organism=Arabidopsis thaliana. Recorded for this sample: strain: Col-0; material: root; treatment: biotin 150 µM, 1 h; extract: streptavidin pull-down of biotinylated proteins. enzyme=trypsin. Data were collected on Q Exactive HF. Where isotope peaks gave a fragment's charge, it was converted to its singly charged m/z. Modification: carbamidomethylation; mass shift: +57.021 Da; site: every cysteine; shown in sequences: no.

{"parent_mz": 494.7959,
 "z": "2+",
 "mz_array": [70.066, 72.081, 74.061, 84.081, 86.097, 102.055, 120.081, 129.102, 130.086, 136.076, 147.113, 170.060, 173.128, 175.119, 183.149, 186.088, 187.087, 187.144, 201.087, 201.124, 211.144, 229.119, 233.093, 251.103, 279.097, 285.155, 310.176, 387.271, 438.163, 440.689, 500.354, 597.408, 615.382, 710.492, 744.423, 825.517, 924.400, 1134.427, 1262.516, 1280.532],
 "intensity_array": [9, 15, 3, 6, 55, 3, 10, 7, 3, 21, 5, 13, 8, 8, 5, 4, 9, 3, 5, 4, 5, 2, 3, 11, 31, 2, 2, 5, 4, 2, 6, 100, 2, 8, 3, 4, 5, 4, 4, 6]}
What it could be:
1) YDIPIVIR 99%
Theoretical neutral mass: 987.5753 Da; Precursor error: +2.0 ppm; Backbone bonds with an ion: 6 of 7; Precursor neutral mass: 987.577 Da; Order not shown by the fragments: V6-I7
Fragment assignments: 597.408 (y5+), 86.097 (immonium L/I), 279.097 (b2+), 136.076 (immonium Y), 72.081 (immonium V), 251.103 (a2+), 70.066 (immonium P), 175.119 (y1+), 710.492 (y6+), 500.354 (y4+), 183.149 (int. IP-CO), 387.271 (y3+), 211.144 (int. IP), 825.517 (y7+), 201.124 (int. DI-CO), 229.119 (int. DI)